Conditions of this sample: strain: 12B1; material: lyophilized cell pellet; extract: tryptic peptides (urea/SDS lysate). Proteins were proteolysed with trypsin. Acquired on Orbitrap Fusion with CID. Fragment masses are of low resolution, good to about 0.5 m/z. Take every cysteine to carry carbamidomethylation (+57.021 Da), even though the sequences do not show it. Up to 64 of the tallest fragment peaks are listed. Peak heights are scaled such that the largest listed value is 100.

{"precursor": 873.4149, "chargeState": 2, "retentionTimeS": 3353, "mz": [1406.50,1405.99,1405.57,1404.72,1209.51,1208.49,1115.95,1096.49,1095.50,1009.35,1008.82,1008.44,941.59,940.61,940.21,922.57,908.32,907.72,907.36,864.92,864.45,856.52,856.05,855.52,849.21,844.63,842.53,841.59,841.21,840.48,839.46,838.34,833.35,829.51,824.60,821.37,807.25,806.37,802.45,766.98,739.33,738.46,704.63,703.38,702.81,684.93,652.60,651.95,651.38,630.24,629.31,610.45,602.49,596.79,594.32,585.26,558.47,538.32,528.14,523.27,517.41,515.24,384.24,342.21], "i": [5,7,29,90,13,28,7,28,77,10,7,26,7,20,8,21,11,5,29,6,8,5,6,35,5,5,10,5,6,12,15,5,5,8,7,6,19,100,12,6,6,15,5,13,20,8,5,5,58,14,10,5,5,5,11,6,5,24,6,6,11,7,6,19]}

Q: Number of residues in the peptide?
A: 16 residues.

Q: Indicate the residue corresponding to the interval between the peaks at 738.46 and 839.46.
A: The gap amounts to 101.00; the matching residue is threonine (T) at residue mass 101.05.

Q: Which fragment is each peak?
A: 594.32 is y(4), 806.37 is y(6) +PD, 907.36 is y(7) +T, 1008.44 is y(8) +T, 1095.50 is y(9) +S, 1208.49 is y(10) +L, 1404.72 is y(12) +PV, 702.81 is y(12)^2, 766.98 is y(13)^2 +Q, 802.45 is y(14)^2 +A, 342.21 is b(4), 538.32 is b(6) +PV, 651.38 is b(7) +L, 738.46 is b(8) +S, 839.46 is b(9) +T, 940.61 is b(10) +T, 922.57 is b(10)-18, 864.45 is prec-18^2, 739.33 is b(8) isotope, 807.25 is y(6) isotope, 941.59 is b(10) isotope, 1096.49 is y(9) isotope, 1209.51 is y(10) isotope, 1405.57 is y(12) isotope

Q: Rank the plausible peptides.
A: {"AAAQPVLSTTPDCCVR": "99%"}